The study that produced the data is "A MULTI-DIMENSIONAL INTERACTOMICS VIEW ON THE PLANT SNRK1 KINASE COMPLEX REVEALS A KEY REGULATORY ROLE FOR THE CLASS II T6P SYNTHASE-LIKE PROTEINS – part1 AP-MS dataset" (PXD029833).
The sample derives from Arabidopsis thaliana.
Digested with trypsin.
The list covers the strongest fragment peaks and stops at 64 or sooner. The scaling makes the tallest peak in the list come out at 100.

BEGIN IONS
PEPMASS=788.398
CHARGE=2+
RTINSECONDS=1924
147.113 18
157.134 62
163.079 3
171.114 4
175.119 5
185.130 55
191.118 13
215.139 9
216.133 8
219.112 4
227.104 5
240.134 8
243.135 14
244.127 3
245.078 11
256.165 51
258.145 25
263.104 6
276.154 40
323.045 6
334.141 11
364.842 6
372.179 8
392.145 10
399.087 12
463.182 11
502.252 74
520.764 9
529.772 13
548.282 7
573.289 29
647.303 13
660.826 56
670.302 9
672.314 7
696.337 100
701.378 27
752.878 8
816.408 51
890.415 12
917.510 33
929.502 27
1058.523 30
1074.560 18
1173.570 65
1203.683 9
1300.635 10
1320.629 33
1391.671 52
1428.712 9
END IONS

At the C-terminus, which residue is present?
K (lysine).

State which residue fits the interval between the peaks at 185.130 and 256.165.
The match is alanine (A): gap 71.035, residue mass 71.037.

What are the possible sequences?
AIAFDEIDKAPEEK
Estimated confidence: 99%
Runners-up: none

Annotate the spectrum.
696.337 y12²⁺, 502.252 y4, 1173.570 y10, 157.134 a2, 660.826 y11²⁺, 185.130 b2, 1391.671 y12, 816.408 y7, 256.165 b3, 276.154 y2, 1320.629 y11, 1058.523 y9, 573.289 y5, 929.502 y8, 701.378 y6, 258.145 y2-H2O, 1074.560 b10, 147.113 y1, 243.135 internal EI, 647.303 b6, 191.118 internal AF-CO, 529.772 y9²⁺, 245.078 internal DE, 334.141 internal AFD, 463.182 internal AFDE, 392.145 internal FDE, 1300.635 b12, 520.764 y9-H2O²⁺, 215.139 internal EI-CO, 752.878 y13²⁺, 216.133 internal DK-CO, 263.104 internal FD, 227.104 internal PE, 219.112 internal AF, 244.127 internal DK